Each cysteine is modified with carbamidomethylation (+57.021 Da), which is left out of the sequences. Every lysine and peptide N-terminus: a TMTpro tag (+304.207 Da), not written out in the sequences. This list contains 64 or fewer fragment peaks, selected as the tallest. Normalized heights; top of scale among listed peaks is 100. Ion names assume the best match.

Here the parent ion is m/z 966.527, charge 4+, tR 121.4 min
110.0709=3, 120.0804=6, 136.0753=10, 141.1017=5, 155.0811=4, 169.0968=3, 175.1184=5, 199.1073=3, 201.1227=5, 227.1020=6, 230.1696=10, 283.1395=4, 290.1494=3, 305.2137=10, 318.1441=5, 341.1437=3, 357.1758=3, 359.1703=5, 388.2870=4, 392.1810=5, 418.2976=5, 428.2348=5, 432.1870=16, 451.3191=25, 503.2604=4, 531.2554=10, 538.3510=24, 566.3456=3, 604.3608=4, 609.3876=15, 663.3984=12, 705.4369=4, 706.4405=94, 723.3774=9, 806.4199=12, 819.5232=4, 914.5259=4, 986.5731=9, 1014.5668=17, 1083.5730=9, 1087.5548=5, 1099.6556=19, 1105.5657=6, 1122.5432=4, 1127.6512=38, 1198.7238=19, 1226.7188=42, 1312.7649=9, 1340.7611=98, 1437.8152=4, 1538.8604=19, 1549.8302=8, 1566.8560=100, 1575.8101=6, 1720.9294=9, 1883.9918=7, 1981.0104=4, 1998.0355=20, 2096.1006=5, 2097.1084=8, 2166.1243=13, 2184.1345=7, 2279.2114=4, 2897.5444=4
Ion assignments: immonium F (120.0804), immonium Y (136.0753), internal PA-CO (141.1017), internal PG (155.0811), internal PA (169.0968), internal PE-CO (199.1073), internal SL (201.1227), internal PE (227.1020), tag ion (305.2137), internal PGY (318.1441), internal NPE (341.1437), internal LEN (357.1758), internal LYD (392.1810), internal PGYN (432.1870), y1 (451.3191), internal PGYNV (531.2554), y2 (538.3510), y3 (609.3876), b3-H2O (705.4369), y4 (706.4405), y5 (819.5232), a6 (986.5731), b6 (1014.5668), b17-H2O^2 (1083.5730), a7 (1099.6556), b7 (1127.6512), a8 (1198.7238), b8 (1226.7188), a9 (1312.7649), b9 (1340.7611), b10 (1437.8152), a11 (1538.8604), b11-NH3 (1549.8302), b11 (1566.8560), b13 (1720.9294), b14 (1883.9918), b15-NH3 (1981.0104), b15 (1998.0355), b16 (2097.1084), b17-H2O (2166.1243), b17 (2184.1345), b18-H2O (2279.2114)
Proposed peptides:
  RVYGSFLVNPEPGYNVSLLYDLENLPASK (0.99)
Mods: only the fixed ones
Molecular formula: C166[13C]14H278N38[15N]4O51
Calculated monoisotopic mass: 3862.0802 Da
Bonds covered: 16 of 28
Protein: Actin-related protein 2/3 complex subunit 2 (Arpc2, Q9CVB6)
Position in protein: 78-106

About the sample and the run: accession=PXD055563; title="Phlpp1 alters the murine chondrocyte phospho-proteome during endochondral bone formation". This sample is of Mus musculus origin. Experimental condition: material: chondrocytes; extract: total protein (unenriched); fraction: 12. Protease for the digest: trypsin. MS used: Orbitrap Fusion Lumos.